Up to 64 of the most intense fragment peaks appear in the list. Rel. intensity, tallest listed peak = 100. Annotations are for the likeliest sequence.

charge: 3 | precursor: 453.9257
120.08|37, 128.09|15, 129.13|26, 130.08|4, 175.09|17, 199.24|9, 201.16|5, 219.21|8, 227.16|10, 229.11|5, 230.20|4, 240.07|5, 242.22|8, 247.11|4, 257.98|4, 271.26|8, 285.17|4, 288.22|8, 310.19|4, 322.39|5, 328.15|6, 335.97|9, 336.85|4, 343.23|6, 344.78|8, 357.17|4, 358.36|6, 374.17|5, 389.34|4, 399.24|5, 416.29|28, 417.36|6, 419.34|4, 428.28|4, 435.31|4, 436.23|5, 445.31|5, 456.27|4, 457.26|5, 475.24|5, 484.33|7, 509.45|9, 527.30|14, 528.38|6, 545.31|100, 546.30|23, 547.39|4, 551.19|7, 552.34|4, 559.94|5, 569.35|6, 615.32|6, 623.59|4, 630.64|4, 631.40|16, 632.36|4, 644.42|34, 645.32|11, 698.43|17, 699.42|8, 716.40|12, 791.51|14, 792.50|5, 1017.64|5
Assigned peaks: y1 +R at 175.09, y2 +I at 288.22, y3 +Q at 416.29, y4 +E at 545.31, y5 +V at 644.42, y6 +F at 791.51, y8 +PE at 1017.64, y8++ at 509.45, y9++ +T at 559.94, b2 +IK at 242.22, b3 +T at 343.23, b5 +PE at 569.35, b5++ at 285.17, b6 +F at 716.40, y4-H2O at 527.30, b6-H2O at 698.43, F immonium at 120.08, y3 13C at 417.36, y4-H2O 13C at 528.38, y4 13C at 546.30, y5 13C at 645.32, y6 13C at 792.50
Peptide call: IKTPEFVEQIR - near certain, 99%
Elemental formula: C62H102N16O18 | Mass error: -0.4 ppm | Matched intensity: 59% | Bonds covered: 8 of 10 | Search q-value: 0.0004 | Stretches of unproven order: I1-K2, P4-E5

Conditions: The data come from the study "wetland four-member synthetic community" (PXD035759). Sample conditions: organism: Ruminiclostridium cellulolyticum + Desulfovibrio vulgaris + Methanospirillum hungatei + Methanosaeta concilii; strain: H10 + Hildenborough + JF-1 + GP6; material: cells (quad-culture cell pellet); medium: modified VM medium with 10 g/L cellulose. enzyme=trypsin. Spectra were recorded on LTQ Orbitrap Elite using HCD fragmentation. Low-resolution MS/MS; allow 0.5 m/z on fragment masses.